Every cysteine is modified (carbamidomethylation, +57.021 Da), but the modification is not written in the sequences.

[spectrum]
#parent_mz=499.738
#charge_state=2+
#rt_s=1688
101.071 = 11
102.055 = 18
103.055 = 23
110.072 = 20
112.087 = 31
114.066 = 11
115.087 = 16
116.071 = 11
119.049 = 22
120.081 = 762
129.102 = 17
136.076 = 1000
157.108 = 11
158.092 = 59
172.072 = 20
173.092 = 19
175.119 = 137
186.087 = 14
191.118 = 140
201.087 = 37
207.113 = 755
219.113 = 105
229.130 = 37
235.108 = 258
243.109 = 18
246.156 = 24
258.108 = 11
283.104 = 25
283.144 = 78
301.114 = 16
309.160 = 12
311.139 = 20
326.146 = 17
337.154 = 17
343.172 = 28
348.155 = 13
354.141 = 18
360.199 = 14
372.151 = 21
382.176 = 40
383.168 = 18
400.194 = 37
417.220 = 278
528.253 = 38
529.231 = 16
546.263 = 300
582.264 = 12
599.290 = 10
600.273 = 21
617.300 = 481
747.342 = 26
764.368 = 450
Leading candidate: AYFAEGNAR
Conf.: 99%
PTMs: none
Calculated monoisotopic mass: 997.4617 Da
Matched intensity: 96%
Backbone bonds with an ion: 7 of 8
Protein: Allophycocyanin, beta subunit (apcF, O50209)
Location: 29-37
Protein's organism: Synechococcus elongatus
Peak assignments: y1 (175.119), y2 (246.156), y3 (360.199), y4 (417.220), y5 (546.263), y6 (617.300), y7 (764.368), b2 (235.108), b3 (382.176), y1-H2O (157.108), y1-NH3 (158.092), y2-NH3 (229.130), y3-NH3 (343.172), y4-NH3 (400.194), y5-H2O (528.253), y5-NH3 (529.231), y6-H2O (599.290), y6-NH3 (600.273), y7-NH3 (747.342), a2 (207.113), int(GN) (172.072), int(AE-CO) (173.092), int(NA) (186.087), int(FA-CO) (191.118), int(AE) (201.087), int(FA) (219.113), int(GNA) (243.109), int(AEG) (258.108), int(EGN-H2O) (283.104), int(YF-CO) (283.144), int(EGN) (301.114), int(YF) (311.139), int(FAE) (348.155), int(AEGN) (372.151), E immonium (102.055), R-NH3 immonium (112.087), F immonium (120.081), Y immonium (136.076)

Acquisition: Sample origin: Synechococcus elongatus PCC 7942 = FACHB-805. Recorded for this sample: strain: PCC 7942; material: isolated thylakoid membranes; genotype: wild type; medium: BG11; treatment: growth light (40 µmol photons m-2 s-1); time: 14 days. Proteins were proteolysed with trypsin. Analysis was carried out on Q Exactive.